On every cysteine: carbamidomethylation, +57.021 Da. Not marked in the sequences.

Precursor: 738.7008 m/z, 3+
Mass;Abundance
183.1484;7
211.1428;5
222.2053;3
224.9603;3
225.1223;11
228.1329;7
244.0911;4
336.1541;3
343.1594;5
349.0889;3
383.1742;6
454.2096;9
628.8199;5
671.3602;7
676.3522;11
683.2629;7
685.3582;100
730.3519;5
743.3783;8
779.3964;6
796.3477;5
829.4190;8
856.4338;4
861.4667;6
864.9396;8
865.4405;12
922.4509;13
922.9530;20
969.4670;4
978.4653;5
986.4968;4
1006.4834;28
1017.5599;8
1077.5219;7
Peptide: (ac)-TVQDATATETHGVTLTDAAAAK [high, 90%]
Molecular formula: C92H152N26O37
Cleavages seen: 6 of 21
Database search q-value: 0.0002
Protein match: HesB/YadR/YfhF family protein (MSMEG_4272, A0R061)
Peak identities:
861.4667  y9
1017.5599  y11
743.3783  y15^2+
829.4190  y17^2+
864.9396  y18^2+
922.4509  y19^2+
856.4338  y18-NH3^2+
225.1223  b2-H2O
343.1594  VQD internal
865.4405  y18^2+ isotope
922.9530  y19^2+ isotope

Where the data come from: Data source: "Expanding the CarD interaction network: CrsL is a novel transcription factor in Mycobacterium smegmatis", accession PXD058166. Biological source: Mycolicibacterium smegmatis. FLAG pull-downs were used to find interaction partners of the essential transcription factor CarD and of ApeB in Mycobacterium smegmatis. Eluates from CarD-FLAG, ApeB-FLAG and untagged wild-type strains were analysed at exponential and stationary growth phase, one run each. Experimental condition: material: cells; genotype: wild type (untagged); time: stationary phase (24 h); medium: Middlebrook 7H9 with 0.2% glycerol and 0.05% Tween 80; extract: anti-FLAG immunoprecipitation eluate. Digestion was done with trypsin. Acquisition: HCD on Orbitrap Fusion Lumos.